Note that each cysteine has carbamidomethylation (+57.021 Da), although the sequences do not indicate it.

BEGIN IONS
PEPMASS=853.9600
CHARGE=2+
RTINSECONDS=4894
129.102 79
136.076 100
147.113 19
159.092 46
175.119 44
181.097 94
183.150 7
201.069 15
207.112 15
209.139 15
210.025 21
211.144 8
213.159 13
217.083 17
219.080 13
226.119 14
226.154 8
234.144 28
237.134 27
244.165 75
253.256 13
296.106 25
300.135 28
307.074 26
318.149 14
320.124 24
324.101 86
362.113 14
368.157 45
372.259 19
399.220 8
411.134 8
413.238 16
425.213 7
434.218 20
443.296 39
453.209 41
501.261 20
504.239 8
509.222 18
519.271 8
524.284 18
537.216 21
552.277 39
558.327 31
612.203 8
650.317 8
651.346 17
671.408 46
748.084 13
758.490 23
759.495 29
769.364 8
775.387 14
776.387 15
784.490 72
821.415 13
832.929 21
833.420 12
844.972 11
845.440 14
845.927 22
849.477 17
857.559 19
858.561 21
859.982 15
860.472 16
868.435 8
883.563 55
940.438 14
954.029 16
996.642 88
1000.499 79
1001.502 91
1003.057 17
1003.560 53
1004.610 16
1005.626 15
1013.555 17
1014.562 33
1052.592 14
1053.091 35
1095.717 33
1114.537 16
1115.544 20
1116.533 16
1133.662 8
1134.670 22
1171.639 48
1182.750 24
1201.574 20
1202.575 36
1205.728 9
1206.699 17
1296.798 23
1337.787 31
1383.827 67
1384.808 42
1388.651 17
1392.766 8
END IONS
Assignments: 136.08 = immonium Y; 996.64 = y9; 324.10 = b2; 129.10 = y1-H2O; 244.17 = y2; 784.49 = y7; 1383.83 = y13; 883.56 = y8; 671.41 = y6; 443.30 = y4; 1095.72 = y10; 558.33 = y5; 296.11 = a2; 1182.75 = y11; 1296.80 = y12; 372.26 = y3; 147.11 = y1; 413.24 = internal IIDA; 362.11 = internal CSN; 845.44 = prec-NH3++; 844.97 = prec-H2O++; 226.15 = y2-H2O; 411.13 = b3; 612.20 = b5
Putative peptide: YCSNSVLVIIDAKPK (high)
Modifications: only the fixed ones
Precursor error: -1.1 ppm
Cleavages seen: 13 of 14
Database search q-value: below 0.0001
Taxon: Nematostella vectensis
Observed mass: 1705.905 Da

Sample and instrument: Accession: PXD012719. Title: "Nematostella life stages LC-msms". Sample species: Nematostella vectensis. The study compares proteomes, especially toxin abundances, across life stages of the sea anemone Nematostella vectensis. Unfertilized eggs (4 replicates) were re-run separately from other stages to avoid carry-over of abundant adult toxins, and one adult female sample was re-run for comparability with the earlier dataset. For digestion, trypsin was used. Acquisition: HCD on Q Exactive.